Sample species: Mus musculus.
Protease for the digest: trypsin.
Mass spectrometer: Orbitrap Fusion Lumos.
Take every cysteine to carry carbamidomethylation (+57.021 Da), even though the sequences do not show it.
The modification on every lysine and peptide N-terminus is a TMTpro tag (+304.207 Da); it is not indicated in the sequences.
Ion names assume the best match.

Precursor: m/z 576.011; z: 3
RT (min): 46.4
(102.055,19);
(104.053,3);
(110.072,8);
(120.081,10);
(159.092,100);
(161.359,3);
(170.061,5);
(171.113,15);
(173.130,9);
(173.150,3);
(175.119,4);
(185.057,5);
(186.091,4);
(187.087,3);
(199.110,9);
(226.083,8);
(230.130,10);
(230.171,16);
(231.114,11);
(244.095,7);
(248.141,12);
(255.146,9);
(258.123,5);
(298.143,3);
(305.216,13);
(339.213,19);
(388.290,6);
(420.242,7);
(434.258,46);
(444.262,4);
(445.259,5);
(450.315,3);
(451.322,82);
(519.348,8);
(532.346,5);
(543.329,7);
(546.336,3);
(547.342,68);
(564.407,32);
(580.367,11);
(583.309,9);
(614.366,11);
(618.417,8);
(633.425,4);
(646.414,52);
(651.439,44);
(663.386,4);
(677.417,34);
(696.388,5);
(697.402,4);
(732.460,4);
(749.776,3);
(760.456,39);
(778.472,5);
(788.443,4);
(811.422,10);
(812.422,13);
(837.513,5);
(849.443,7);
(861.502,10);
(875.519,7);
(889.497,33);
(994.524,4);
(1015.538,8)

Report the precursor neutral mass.
From (m/z − 1.00728) × 3 we get 1725.011 Da.

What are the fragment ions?
y1 (451.322), y2 (564.407), y3 (651.439), y4 (837.513), b1 (434.258), b2 (547.342), b3 (646.414), b4 (760.456), b5 (889.497), y3-H2O (633.425), a2 (519.348), a3 (618.417), a4 (732.460), a5 (861.502), NE-H2O internal (226.083), NE internal (244.095), imm E (102.055), imm W (159.092), whole tag (305.216)

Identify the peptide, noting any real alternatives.
1. ELVNEWSLK, 99%
Probably mixed in: DYIDISVAVATPR, 3+, precursor 575.33. Ions: y1 (175.119), y4 (444.262), y5 (543.329), b2 (583.309), y6 (614.366), b3 (696.388), b4 (811.422)